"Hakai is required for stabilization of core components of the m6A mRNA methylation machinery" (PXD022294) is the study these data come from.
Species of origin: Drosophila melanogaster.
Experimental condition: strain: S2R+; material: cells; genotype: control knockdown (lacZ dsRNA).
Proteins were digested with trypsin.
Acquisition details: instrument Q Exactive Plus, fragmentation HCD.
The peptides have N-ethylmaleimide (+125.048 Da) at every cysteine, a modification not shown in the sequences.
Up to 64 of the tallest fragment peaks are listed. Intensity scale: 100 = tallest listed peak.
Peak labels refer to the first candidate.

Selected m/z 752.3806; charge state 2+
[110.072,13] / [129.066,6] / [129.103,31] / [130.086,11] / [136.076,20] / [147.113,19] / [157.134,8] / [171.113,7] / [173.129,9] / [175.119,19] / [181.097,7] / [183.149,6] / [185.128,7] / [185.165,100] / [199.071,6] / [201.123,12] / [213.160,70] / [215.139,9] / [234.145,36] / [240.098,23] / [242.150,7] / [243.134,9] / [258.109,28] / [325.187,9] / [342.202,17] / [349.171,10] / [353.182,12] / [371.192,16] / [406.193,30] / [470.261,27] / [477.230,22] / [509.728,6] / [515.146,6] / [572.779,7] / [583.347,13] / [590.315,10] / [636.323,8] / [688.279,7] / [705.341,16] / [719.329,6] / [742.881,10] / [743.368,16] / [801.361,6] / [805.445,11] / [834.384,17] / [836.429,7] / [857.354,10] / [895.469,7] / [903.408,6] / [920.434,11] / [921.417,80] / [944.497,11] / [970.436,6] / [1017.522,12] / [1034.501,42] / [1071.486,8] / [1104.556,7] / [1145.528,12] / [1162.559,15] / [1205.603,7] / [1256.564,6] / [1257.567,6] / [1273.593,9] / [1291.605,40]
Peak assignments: y1 at 147.113 | y2 at 234.145 | y3 at 349.171 | y4 at 406.193 | y5 at 477.230 | y6 at 590.315 | y7 at 705.341 | y8 at 834.384 | y9 at 921.417 | y10 at 1034.501 | y11 at 1162.559 | y12 at 1291.605 | b2 at 213.160 | b3 at 342.202 | b4 at 470.261 | b5 at 583.347 | y1-H2O at 129.103 | y1-NH3 at 130.086 | y9-H2O at 903.408 | y11-NH3 at 1145.528 | y11-H2O^2+ at 572.779 | y12-H2O at 1273.593 | a2 at 185.165 | internal-AG at 129.066 | internal-LA-CO at 157.134 | internal-LS-CO at 173.129 | internal-LA at 185.128 | internal-LS at 201.123 | internal-IE-CO at 215.139 | internal-EQ-H2O at 240.098 | internal-QL at 242.150 | internal-IE at 243.134 | internal-EQ at 258.109 | internal-IEQ-H2O at 353.182 | internal-IEQ at 371.192
Ranked matches:
1) VIEQLSEDLAGN[+0.9840]SK (0.99)
Formula: C63H106N16O26 | Monoisotopic mass: 1502.7464 Da | Precursor mass error: +0.2 ppm | Order taken from the database: V1-I2